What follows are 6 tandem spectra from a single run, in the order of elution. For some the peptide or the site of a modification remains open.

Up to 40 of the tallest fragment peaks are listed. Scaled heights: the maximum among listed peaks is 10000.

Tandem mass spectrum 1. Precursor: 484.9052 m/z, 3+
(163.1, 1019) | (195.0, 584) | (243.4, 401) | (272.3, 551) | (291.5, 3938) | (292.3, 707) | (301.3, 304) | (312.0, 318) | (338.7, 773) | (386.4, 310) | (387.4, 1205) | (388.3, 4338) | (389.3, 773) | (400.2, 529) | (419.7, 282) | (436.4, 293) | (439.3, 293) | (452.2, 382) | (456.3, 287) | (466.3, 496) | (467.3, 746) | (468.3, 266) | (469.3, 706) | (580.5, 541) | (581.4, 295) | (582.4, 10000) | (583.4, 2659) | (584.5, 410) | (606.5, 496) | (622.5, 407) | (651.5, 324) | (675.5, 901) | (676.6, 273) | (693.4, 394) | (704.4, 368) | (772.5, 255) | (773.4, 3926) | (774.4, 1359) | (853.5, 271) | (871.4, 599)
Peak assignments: [(388.3, "y2+ +PK(itraq4)"), (582.4, "y4+ +PP"), (301.3, "b1+ +(itraq4)-R"), (400.2, "b2+ +V"), (704.4, "b4+ +S(ph)H"), (871.4, "b5+ +S(ph)"), (651.5, "y5-H3PO4+"), (469.3, "b3-H3PO4+"), (606.5, "b4-H3PO4+"), (773.4, "b5-H3PO4+"), (387.4, "b5-H3PO4++"), (389.3, "y2+ isotope"), (583.4, "y4+ isotope"), (774.4, "b5-H3PO4+ isotope")]
Matches:
  (itraq4)-RVS(ph)HS(ph)PPPK(itraq4) [secure]
Calculated monoisotopic mass: 1451.6931 Da
Error: +0.5 ppm
Intensity explained: 64%

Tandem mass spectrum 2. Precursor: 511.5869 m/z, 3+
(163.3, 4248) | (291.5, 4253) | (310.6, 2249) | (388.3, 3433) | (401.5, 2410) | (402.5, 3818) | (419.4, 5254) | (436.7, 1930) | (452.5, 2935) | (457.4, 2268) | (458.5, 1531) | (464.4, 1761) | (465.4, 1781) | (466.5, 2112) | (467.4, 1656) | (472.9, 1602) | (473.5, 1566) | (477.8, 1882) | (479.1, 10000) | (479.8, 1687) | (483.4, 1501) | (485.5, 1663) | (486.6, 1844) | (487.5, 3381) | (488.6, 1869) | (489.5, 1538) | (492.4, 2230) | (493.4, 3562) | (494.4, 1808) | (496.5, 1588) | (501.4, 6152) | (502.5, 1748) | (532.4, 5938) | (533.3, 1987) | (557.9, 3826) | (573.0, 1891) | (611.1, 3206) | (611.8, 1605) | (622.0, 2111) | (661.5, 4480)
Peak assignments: [(291.5, "y1+ +K(itraq4)"), (419.4, "y2+ +Q"), (532.4, "y3+ +L"), (661.5, "y4+ +E"), (457.4, "y6++ +T(ph)A"), (436.7, "b6++"), (622.0, "b9++ +ELQ"), (452.5, "b7-H3PO4++"), (573.0, "b9-H3PO4++"), (557.9, "y8++ or b8++"), (479.1, "precursor-H3PO4+++")]
Matches:
  (itraq4)-HHNST(ph)AELQK(itraq4) [favoured]
  (itraq4)-HHNS(ph)TAELQK(itraq4) [outside chance]
The peaks do not settle the modification site.

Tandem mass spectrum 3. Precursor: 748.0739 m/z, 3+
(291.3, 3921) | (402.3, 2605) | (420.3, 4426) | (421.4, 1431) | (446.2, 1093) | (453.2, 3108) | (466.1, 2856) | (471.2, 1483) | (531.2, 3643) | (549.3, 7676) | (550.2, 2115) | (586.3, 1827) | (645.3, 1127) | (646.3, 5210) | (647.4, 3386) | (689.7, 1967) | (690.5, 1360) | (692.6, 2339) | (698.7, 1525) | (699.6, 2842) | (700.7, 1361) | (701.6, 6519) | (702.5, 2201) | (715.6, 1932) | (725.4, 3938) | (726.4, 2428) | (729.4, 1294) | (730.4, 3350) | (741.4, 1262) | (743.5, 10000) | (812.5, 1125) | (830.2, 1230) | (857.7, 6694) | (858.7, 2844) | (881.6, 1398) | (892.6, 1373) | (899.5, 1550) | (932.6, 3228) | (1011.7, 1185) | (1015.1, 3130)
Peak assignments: [(291.3, "y1+ +K(itraq4)"), (420.3, "y2+ +E"), (549.3, "y3+ +E"), (646.3, "y4+ +P"), (743.5, "y5+ +P"), (645.3, "y10++"), (689.7, "b2+ +(itraq4)-K(itraq4)K(itraq4)"), (857.7, "b4+ +PA"), (1011.7, "b6+ +PG"), (402.3, "y2-H2O+"), (812.5, "y6-H3PO4+"), (899.5, "y7-H3PO4+"), (701.6, "b10-H3PO4++"), (741.4, "b10-H2O++"), (715.6, "precursor-H3PO4+++"), (421.4, "y2+ isotope"), (550.2, "y3+ isotope"), (858.7, "b4+ isotope")]
Matches:
  (itraq4)-K(itraq4)K(itraq4)PAPGPHSS(ph)PPEEK(itraq4) [favoured]
  (itraq4)-K(itraq4)K(itraq4)PAPGPHS(ph)SPPEEK(itraq4) [outside chance]
The peaks do not settle the modification site.

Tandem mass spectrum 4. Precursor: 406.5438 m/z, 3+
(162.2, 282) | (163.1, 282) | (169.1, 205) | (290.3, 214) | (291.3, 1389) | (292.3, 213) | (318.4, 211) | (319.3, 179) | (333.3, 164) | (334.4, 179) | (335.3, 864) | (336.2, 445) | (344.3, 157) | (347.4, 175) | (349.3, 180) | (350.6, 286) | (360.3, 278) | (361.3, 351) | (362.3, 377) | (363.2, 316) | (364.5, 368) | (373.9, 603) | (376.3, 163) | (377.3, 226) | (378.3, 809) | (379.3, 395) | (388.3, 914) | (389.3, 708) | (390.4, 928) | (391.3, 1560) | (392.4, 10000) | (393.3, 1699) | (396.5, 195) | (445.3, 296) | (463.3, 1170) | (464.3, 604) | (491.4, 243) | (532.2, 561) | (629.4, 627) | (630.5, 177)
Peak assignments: [(291.3, "y1+ +K(itraq4)"), (378.3, "y2+ +S"), (391.3, "b2+ +(itraq4)-FV"), (629.4, "b4+ +AS(ph)"), (360.3, "y2-H2O+"), (361.3, "y2-NH3+"), (630.5, "b4+ isotope")]
Matches:
  (itraq4)-FVAS(ph)NPSK(itraq4) [favoured]

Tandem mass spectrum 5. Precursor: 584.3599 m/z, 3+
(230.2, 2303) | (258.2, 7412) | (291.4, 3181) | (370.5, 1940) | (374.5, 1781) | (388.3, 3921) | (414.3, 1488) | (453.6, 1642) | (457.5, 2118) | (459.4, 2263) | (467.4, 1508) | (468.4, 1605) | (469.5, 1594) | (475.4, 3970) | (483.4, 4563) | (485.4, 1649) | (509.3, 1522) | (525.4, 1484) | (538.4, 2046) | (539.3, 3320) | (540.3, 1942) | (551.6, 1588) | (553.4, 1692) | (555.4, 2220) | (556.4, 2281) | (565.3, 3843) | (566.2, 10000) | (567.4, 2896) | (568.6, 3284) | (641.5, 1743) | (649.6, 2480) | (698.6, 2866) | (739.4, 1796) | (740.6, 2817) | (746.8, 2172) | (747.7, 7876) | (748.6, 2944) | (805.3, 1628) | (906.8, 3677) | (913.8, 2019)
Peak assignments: [(291.4, "y1+ +K(itraq4)"), (374.5, "y4++ +PSK(itraq4)"), (258.2, "b1+ +(itraq4)-I"), (468.4, "b3+ +PL"), (740.6, "b4+ +K(itraq4)"), (551.6, "b7++ +PS(ph)P"), (230.2, "a1+"), (747.7, "y4+ or y9++")]
Matches:
  (itraq4)-IPLK(itraq4)PS(ph)PSK(itraq4)K(itraq4) [favoured]
  (itraq4)-IPLK(itraq4)PSPS(ph)K(itraq4)K(itraq4) [outside chance]
The peaks do not settle the modification site.

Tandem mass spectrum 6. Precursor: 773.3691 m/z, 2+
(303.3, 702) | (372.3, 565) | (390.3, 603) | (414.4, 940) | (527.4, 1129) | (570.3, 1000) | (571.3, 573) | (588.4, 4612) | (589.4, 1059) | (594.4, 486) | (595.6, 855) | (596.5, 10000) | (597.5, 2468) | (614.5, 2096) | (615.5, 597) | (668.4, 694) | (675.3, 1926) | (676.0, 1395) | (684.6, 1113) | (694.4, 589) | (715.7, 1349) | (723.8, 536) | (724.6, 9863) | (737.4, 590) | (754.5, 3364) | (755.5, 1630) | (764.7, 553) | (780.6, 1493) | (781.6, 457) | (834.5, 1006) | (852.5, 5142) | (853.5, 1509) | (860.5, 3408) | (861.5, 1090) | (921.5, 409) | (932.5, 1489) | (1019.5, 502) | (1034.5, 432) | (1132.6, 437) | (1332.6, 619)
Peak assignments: [(303.3, "y2+ +QR"), (390.3, "y3+ +S"), (588.4, "y5+ +PT"), (852.5, "y7+ +PS(ph)"), (1019.5, "y8+ +S(ph)"), (1132.6, "y9+ +L"), (414.4, "b2+ +(itraq4)-LR"), (527.4, "b3+ +L"), (694.4, "b4+ +S(ph)"), (372.3, "y3-H2O+"), (570.3, "y5-H2O+"), (737.4, "y6-H2O+"), (754.5, "y7-H3PO4+"), (834.5, "y7-H2O+"), (921.5, "y8-H3PO4+"), (1034.5, "y9-H3PO4+"), (596.5, "b4-H3PO4+"), (860.5, "b6-H3PO4+"), (724.6, "precursor-H3PO4++"), (764.7, "precursor-H2O++"), (589.4, "y5+ isotope"), (597.5, "b4-H3PO4+ isotope"), (853.5, "y7+ isotope"), (861.5, "b6-H3PO4+ isotope")]
Matches:
  (itraq4)-LRLS(ph)PS(ph)PTSQR [favoured]
  (itraq4)-LRLSPS(ph)PTS(ph)QR [outside chance]
  (itraq4)-LRLSPS(ph)PT(ph)SQR [outside chance]
The peaks do not settle the modification site.

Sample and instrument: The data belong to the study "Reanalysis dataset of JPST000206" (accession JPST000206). The sample was sourced from Homo sapiens. IMAC phosphopeptide enrichment, iTRAQ labelling (metastatic 116/117, parent 114/115), SCX fractionation, reversed-phase LC-MS/MS on LTQ Orbitrap Velos with HCD or CID fragmentation. The proteins were cleaved with trypsin. For these measurements the instrument was LTQ Orbitrap Velos. The fragment scans are low resolution (about ±0.5 m/z).